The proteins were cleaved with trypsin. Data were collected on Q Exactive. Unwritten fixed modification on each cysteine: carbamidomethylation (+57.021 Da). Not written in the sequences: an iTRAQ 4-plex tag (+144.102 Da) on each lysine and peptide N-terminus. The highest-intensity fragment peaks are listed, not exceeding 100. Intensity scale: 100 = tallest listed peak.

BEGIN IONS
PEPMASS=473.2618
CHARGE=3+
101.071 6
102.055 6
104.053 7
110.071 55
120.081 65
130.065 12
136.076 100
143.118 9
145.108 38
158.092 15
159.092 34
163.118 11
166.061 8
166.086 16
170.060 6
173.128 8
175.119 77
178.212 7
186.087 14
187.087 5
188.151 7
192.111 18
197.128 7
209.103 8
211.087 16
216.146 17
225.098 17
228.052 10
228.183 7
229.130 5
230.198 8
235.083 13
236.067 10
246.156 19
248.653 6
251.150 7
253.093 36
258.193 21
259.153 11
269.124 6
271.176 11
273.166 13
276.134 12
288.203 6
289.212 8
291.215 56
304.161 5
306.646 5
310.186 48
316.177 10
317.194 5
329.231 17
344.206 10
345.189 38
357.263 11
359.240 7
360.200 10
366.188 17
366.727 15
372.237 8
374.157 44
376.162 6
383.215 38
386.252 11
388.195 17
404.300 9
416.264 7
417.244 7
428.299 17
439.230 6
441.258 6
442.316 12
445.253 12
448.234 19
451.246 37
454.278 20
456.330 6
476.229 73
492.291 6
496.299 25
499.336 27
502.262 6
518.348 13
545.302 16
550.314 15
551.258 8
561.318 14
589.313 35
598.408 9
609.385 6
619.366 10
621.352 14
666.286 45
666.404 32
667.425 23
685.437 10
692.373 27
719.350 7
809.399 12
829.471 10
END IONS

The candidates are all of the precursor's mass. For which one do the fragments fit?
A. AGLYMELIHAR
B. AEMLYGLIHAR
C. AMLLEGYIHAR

AEMLYGLIHAR (B). Ion matches (b and y): 11 for A, 14 for B and 7 for C.

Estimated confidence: 0.99
Fragment assignments: 102.055 -> E immonium, 104.053 -> M immonium, 110.071 -> H immonium, 136.076 -> Y immonium, 145.108 -> tag ion, 158.092 -> y1-NH3, 175.119 -> y1, 188.151 -> a1, 192.111 -> y3²⁺, 216.146 -> b1, 229.130 -> y2-NH3, 246.156 -> y2, 248.653 -> y4²⁺, 317.194 -> a2, 345.189 -> b2, 366.188 -> y3-NH3, 383.215 -> y3, 448.234 -> a3, 476.229 -> b3, 496.299 -> y4, 561.318 -> a4, 589.313 -> b4, 609.385 -> y5, 666.404 -> y6, 809.399 -> b6, 829.471 -> y7